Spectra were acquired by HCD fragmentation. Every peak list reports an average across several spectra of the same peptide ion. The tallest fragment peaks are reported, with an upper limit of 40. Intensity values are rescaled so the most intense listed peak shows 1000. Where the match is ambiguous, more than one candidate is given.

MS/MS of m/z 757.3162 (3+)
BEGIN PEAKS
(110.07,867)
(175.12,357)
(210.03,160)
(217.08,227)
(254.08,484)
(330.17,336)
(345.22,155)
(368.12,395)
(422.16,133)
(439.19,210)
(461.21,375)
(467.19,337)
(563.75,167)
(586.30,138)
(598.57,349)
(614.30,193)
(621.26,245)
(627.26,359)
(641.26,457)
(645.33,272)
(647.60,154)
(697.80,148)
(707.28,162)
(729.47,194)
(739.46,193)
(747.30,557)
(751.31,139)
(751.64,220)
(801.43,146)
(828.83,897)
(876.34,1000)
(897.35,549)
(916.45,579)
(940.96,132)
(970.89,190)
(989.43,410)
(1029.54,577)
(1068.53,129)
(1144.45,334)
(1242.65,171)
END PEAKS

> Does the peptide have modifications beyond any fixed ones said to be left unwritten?
No modifications to list.

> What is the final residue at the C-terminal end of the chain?
That is arginine (R).

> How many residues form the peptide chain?
Its length is 21 residues.

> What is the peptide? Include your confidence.
TDIFHGADGDDHIEGNDGNDR - near certain

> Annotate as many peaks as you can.
876.34	y8+
828.83	y16++
110.07	H immonium
747.30	y7+
897.35	y17++
641.26	b12++
989.43	y9+
368.12	internal DDH
461.21	y4+
175.12	y1+
330.17	b3+
1144.45	b11+
621.26	y11++
217.08	b2+
751.64	parent-NH3+++
614.30	b5+
970.89	y18++
563.75	y10++
707.28	y13++
647.60	y18+++
697.80	b13++
751.31	parent-H2O+++
586.30	a5+